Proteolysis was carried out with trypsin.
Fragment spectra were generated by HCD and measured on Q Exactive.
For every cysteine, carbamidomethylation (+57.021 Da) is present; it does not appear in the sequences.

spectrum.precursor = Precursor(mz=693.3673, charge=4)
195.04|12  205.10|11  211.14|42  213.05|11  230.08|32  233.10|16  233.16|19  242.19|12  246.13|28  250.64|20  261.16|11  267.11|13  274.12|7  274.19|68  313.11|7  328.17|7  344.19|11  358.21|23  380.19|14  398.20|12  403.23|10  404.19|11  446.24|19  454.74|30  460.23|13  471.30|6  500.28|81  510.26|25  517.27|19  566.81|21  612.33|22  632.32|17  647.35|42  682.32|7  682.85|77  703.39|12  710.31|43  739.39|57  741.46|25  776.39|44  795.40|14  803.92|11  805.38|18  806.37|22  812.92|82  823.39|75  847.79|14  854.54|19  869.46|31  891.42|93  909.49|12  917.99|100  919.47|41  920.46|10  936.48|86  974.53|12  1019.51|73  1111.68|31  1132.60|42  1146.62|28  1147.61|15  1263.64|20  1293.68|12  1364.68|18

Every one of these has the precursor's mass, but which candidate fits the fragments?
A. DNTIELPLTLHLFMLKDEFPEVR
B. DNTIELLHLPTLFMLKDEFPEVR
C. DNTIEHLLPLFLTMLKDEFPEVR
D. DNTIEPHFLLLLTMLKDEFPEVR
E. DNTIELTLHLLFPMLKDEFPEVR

Selected: C, DNTIEHLLPLFLTMLKDEFPEVR.

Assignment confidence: 99%
Interpreted peaks:
205.10 → int(TM-CO)
211.14 → int(LP)
213.05 → b2-NH3
230.08 → b2
233.10 → int(TM)
233.16 → int(LF-CO)
242.19 → int(LK)
250.64 → y4++
261.16 → int(LF)
267.11 → int(EH)
274.19 → y2
313.11 → b3-H2O
358.21 → int(PLF)
380.19 → int(IEH)
403.23 → y3
460.23 → b8-NH3++
471.30 → int(LPLF)
500.28 → y4
510.26 → y8++
517.27 → b9++
566.81 → y9++
612.33 → y15+++
632.32 → y10++
647.35 → y5
682.32 → a6
682.85 → y11++
703.39 → int(PLFLTM)
710.31 → b6
739.39 → y12++
776.39 → y6
795.40 → a7
803.92 → y13-H2O++
805.38 → b7-H2O
806.37 → b7-NH3
812.92 → y13++
823.39 → b7
847.79 → y21+++
869.46 → y14++
891.42 → y7
917.99 → y15++
936.48 → b8
974.53 → y16++
1019.51 → y8
1132.60 → y9
1146.62 → b10
1263.64 → y10
1293.68 → b11
1364.68 → y11